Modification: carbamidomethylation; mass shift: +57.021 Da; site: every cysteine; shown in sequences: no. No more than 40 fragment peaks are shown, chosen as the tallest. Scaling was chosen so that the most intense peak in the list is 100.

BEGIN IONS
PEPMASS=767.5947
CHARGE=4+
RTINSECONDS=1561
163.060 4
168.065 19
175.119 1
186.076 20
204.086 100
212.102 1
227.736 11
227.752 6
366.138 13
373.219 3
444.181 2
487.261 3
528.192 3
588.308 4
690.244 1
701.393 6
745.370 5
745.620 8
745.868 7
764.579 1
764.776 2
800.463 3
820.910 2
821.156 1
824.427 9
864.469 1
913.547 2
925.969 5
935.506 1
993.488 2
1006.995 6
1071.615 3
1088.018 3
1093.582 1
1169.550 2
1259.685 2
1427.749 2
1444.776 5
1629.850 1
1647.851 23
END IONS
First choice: AN(HexNAc4Hex5)STGTLVITNPTR
Assignment confidence: high, 90%
Modified residues: an N-glycan of composition HexNAc4Hex5 on N2 | Molecular formula: C122H207N23O67 | Mass error: -0.0 ppm | Matched intensity: 79% | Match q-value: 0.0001 | Neutral mass: 3066.350 Da
Ions assigned:
175.119: y1
373.219: y3
487.261: y4
588.308: y5
701.393: y6
800.463: y7
913.547: y8
1071.615: y10
1259.685: y12
168.065: HexNAc-2H2O
186.076: HexNAc-H2O
204.086: HexNAc
366.138: HexHexNAc
528.192: Hex2HexNAc
824.427: Y1++
925.969: Y2++
1006.995: Y3++
1088.018: Y4++
1444.776: Y0
1647.851: Y1
212.102: internal-NP

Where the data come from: Proteolysis: trypsin. Fragmentation type: HCD.